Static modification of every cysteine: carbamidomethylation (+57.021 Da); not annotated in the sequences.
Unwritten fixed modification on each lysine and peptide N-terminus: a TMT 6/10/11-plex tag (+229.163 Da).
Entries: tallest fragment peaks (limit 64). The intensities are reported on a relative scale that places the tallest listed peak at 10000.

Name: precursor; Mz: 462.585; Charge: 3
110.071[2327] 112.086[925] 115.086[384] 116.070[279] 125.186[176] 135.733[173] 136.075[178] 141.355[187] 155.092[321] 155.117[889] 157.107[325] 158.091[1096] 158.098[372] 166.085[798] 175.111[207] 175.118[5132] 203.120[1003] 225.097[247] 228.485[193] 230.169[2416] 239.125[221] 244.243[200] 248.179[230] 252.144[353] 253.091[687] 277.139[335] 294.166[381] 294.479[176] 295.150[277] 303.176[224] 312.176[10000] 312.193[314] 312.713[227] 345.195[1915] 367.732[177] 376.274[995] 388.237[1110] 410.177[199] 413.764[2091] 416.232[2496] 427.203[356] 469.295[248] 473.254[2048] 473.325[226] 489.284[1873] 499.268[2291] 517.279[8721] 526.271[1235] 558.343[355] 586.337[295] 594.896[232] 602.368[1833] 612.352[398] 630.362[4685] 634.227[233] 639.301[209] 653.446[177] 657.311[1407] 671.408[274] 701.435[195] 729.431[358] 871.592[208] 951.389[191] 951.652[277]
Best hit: DATLVMVDHR 99%
Elemental formula: C56[13C]4H101N16[15N]O18S; Cleavages seen: 9 of 9; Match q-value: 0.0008; Species: Chlamydomonas reinhardtii; Residues the ladder does not order: none
Peak identities:
mz,ion
312.176,y2
517.279,b3
175.118,y1
630.362,b4
416.232,b2
230.169,intact tag
110.071,immonium H
499.268,b3-H2O
345.195,b1
489.284,a3
602.368,a4
657.311,y5
526.271,y4
388.237,a2
158.091,y1-NH3
112.086,immonium R-NH3
253.091,int DH
612.352,b4-H2O
294.166,y2-H2O
729.431,b5
427.203,y3
157.107,y1-H2O
295.150,y2-NH3
225.097,int DH-CO
639.301,y5-H2O
410.177,y3-NH3
701.435,a5

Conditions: The biological source of the sample is Chlamydomonas reinhardtii. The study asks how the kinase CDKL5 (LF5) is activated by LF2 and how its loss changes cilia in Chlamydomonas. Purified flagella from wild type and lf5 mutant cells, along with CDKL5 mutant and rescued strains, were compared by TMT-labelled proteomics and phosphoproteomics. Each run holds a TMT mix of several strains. Sample conditions: method: TMT 6-plex, Q Exactive Plus. Cleavage enzyme: trypsin. Fragmentation used: HCD.